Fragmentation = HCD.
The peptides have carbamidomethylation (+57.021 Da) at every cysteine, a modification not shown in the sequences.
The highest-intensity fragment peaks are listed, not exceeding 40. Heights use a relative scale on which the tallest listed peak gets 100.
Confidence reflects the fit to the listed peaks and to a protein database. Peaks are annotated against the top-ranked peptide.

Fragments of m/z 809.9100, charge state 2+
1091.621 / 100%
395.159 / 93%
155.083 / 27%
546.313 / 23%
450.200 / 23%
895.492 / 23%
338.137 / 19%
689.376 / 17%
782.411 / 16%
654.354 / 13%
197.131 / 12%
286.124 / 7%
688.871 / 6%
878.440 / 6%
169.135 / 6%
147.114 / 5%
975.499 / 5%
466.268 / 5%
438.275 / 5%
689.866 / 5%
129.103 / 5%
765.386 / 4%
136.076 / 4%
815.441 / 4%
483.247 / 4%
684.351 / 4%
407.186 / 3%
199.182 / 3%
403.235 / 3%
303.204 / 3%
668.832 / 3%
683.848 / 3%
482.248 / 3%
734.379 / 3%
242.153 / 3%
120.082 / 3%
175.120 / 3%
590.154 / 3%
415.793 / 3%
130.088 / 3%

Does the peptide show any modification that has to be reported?
Yes, list oxidation on M5.

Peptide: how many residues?
Residue count: 15.

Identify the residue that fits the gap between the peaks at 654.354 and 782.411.
Here the gap is 128.057, a match for glutamine (Q) with its residue mass of 128.059.

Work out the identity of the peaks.
129.103 is y1-H2O+, 130.088 is y1-NH3+, 136.076 is Y immonium, 147.114 is y1+, 155.083 is internal PG, 169.135 is internal PV-CO, 197.131 is internal PV, 242.153 is internal IQ, 303.204 is y3+, 438.275 is internal PVIQ, 466.268 is y4+, 546.313 is y10++, 654.354 is y6+, 765.386 is y7-NH3+, 782.411 is y7+, 895.492 is y8+, 1091.621 is y10+

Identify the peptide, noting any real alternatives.
1. PEPGM(+15.99)PVIQSTYGVK (90%)

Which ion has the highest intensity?
The ion at m/z 1091.621 is y10+, corresponding to the last 10 residues (PVIQSTYGVK), charge 1+.

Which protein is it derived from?
Transcription factor SOX-5 (SOX5, P35711), residues 702 to 716.